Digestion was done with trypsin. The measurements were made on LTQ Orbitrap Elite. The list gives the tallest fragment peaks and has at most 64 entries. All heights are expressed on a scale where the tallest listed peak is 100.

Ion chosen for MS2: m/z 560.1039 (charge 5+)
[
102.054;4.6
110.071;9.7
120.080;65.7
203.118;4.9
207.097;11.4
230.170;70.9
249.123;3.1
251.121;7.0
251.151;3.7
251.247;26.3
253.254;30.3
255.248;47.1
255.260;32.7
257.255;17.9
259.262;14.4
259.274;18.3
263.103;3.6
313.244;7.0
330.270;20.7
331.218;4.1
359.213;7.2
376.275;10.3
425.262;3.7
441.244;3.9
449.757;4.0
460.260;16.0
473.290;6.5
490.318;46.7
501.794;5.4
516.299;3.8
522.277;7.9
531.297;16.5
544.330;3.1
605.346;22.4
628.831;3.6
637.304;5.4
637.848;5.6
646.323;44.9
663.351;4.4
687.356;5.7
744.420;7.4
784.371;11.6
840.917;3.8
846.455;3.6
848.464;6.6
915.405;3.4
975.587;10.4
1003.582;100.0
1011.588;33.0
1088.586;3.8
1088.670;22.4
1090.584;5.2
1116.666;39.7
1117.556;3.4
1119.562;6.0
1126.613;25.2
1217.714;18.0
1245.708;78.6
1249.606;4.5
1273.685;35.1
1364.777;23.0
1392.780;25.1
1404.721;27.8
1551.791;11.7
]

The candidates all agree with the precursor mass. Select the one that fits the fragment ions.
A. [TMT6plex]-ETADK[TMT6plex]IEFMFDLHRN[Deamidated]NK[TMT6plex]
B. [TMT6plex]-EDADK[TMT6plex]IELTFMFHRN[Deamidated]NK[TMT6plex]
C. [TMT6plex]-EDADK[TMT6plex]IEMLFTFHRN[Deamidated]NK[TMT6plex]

A

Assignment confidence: 99%
Matched peaks: 102.054 -> imm(E) | 110.071 -> imm(H) | 120.080 -> imm(F) | 230.170 -> whole tag | 251.151 -> int. LH | 263.103 -> int. FD | 331.218 -> a1 | 359.213 -> b1 | 376.275 -> y1 | 441.244 -> y5-NH3 2+ | 449.757 -> y5 2+ | 460.260 -> b2 | 473.290 -> y2-NH3 | 490.318 -> y2 | 522.277 -> int. DLHR | 531.297 -> b3 | 544.330 -> int. ADK[TMT6plex] | 605.346 -> y3 | 628.831 -> y8-NH3 2+ | 646.323 -> b4 | 744.420 -> y4-NH3 | 840.917 -> y11 2+ | 975.587 -> a5 | 1003.582 -> b5 | 1011.588 -> y6 | 1088.670 -> a6 | 1116.666 -> b6 | 1126.613 -> y7 | 1217.714 -> a7 | 1245.708 -> b7 | 1273.685 -> y8 | 1364.777 -> a8 | 1392.780 -> b8 | 1404.721 -> y9 | 1551.791 -> y10